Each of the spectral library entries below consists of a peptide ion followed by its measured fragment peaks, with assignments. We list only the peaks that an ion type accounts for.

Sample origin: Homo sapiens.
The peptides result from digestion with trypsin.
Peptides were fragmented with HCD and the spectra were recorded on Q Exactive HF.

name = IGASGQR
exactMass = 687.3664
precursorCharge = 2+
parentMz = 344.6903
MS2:
#1 575.2910 ... 999 y6+
#2 175.1195 ... 584 y1+
#3 518.2702 ... 218 y5+
#4 171.1133 ... 206 b2+
#5 447.2318 ... 157 y4+
#6 158.0933 ... 121 y1-NH3+
#7 131.0818 ... 86 internal-AS-CO
#8 143.1186 ... 80 a2+
#9 360.1992 ... 66 y3+
#10 558.2675 ... 61 y6-NH3+
#11 159.0768 ... 55 internal-AS
#12 186.0885 ... 52 internal-GQ
#13 157.1092 ... 49 y1-H2O+
#14 286.1507 ... 45 y2-NH3+
#15 557.2759 ... 38 y6-H2O+
#16 273.1197 ... 37 internal-SGQ
#17 430.2071 ... 36 y4-NH3+
#18 141.0658 ... 18 internal-AS-H2O
Est. probability: 99%